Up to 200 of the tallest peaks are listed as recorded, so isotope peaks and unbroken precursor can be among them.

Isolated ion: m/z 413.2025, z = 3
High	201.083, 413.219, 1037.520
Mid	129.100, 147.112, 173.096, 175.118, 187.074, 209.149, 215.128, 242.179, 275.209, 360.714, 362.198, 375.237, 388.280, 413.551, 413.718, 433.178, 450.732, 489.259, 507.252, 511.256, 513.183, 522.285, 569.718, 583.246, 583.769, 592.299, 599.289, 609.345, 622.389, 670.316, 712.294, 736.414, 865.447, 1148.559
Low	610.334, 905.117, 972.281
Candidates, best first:
- AEDGENYAIKK	99%
PTMs: none | Elemental formula: C53H84N14O20 | Monoisotopic mass: 1236.5986 Da | Observed mass: 1236.586 Da | Order taken from the database: D3-G4, Y7-A8
Fragment matches:
- y9, 1037.520
- b2, 201.083
- y10++, 583.769
- a2, 173.096
- y1, 147.112
- y10-H2O, 1148.559
- y2, 275.209
- y3, 388.280
- y1-H2O, 129.100
- y5, 622.389
- y6, 736.414
- y7, 865.447

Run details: Proteins were digested with trypsin.